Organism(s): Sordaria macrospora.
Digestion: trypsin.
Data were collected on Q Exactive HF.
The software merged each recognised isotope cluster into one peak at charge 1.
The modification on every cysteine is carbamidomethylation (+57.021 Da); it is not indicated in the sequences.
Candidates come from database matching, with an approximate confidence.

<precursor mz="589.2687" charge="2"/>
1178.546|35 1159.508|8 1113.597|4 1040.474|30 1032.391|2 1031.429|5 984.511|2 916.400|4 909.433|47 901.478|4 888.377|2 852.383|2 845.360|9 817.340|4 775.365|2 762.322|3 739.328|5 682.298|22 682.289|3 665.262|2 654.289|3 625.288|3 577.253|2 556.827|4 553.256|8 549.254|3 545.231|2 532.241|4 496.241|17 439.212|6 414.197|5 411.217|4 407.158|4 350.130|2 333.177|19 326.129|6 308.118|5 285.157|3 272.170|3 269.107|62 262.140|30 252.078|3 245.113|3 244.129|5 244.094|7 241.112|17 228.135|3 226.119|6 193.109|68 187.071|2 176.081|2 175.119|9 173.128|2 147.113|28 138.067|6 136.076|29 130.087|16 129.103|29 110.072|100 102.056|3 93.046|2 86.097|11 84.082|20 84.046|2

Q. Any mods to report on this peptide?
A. No, there is none to report.

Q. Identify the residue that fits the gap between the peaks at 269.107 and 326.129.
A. Peak-to-peak difference 57.022; matches glycine (G), residue mass 57.021.

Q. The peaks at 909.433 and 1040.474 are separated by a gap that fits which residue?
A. The observed gap, 131.041, agrees with the residue mass of methionine (M), 131.040.

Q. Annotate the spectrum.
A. 110.072 is immonium H, 269.107 is b2, 909.433 is y8, 1040.474 is y9, 262.140 is y2, 129.103 is y1-H2O, 136.076 is immonium Y, 147.113 is y1, 682.298 is b6, 84.082 is immonium K-NH3, 333.177 is y3, 496.241 is y4, 241.112 is a2, 130.087 is y1-NH3, 86.097 is immonium L/I, 845.360 is b7, 553.256 is b5, 244.094 is internal NE, 439.212 is b4, 326.129 is b3, 739.328 is y6, 308.118 is b3-H2O, 244.129 is y2-H2O, 1031.429 is b9, 414.197 is internal GLNE, 916.400 is b8, 411.217 is a4, 407.158 is internal NEY, 102.056 is immonium E, 228.135 is internal LN, 285.157 is internal GLN, 245.113 is y2-NH3, 625.288 is y5, 187.071 is internal AD, 84.046 is immonium E-H2O

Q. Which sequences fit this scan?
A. HMGLNEYADK
Est. probability: 99%

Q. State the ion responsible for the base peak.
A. m/z 110.072 is due to immonium H, that is, the immonium ion of histidine.